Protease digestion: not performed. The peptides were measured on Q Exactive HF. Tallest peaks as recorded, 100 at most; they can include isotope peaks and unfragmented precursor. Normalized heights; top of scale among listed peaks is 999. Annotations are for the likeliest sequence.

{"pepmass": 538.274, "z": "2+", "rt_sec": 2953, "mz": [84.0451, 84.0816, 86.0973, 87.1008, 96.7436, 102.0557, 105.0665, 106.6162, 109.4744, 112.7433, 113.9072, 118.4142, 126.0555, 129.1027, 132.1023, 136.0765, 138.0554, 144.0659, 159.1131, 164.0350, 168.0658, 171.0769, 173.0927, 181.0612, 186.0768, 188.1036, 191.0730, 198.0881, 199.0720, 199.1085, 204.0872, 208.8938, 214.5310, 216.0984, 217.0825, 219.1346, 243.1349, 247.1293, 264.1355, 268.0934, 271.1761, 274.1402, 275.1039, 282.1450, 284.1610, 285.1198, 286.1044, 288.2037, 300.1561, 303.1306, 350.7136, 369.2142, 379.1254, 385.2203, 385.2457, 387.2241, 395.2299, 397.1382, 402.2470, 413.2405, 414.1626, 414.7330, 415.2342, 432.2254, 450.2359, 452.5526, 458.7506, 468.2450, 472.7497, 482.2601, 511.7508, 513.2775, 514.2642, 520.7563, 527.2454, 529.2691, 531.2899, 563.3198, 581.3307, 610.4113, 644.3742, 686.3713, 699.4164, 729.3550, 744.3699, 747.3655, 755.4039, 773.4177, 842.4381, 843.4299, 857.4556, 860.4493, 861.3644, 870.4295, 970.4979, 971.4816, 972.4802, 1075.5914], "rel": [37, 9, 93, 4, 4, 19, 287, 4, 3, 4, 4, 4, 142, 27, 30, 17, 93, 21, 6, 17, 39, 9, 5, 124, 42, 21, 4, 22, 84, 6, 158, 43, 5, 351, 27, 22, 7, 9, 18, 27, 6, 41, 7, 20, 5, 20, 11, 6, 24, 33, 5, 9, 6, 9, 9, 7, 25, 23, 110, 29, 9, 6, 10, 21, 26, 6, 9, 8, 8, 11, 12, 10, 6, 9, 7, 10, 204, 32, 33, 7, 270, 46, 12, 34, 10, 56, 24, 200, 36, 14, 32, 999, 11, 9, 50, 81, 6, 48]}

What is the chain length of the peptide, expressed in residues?
9 residues in total.

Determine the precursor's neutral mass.
1074.533 Da, where the mass equals 2 times (m/z − 1.00728).

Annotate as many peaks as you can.
860.4493 y7
216.0984 b2
644.3742 y5
531.2899 y4
773.4177 y6
402.2470 y3
86.0973 imm L/I
199.0720 b2-NH3
971.4816 y8-NH3
970.4979 y8-H2O
84.0451 imm E-H2O
842.4381 y7-H2O
303.1306 b3
132.1023 y1
217.0825 internal SE
755.4039 y6-H2O
198.0881 b2-H2O
188.1036 a2
285.1198 b3-H2O
102.0557 imm E
843.4299 y7-NH3
286.1044 b3-NH3
529.2691 precursor-H2O++
513.2775 y4-H2O
414.1626 b4-H2O
385.2203 y3-NH3
243.1349 internal EL
527.2454 b5-H2O
514.2642 y4-NH3
288.2037 y2
271.1761 y2-NH3
972.4802 y8-NH3 isotope
87.1008 imm L/I isotope

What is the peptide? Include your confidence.
1. SQSELENRL (confidence 99%)

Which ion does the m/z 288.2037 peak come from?
m/z 288.2037 is assigned as y2, that is, the last 2 residues (RL), charge 1+.

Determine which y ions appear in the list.
y1, y2, y3, y4, y5, y6 and y7.

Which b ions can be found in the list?
b2 and b3.

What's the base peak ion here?
That's y7 at m/z 860.4493, in other words the last 7 residues (SELENRL), charge 1+.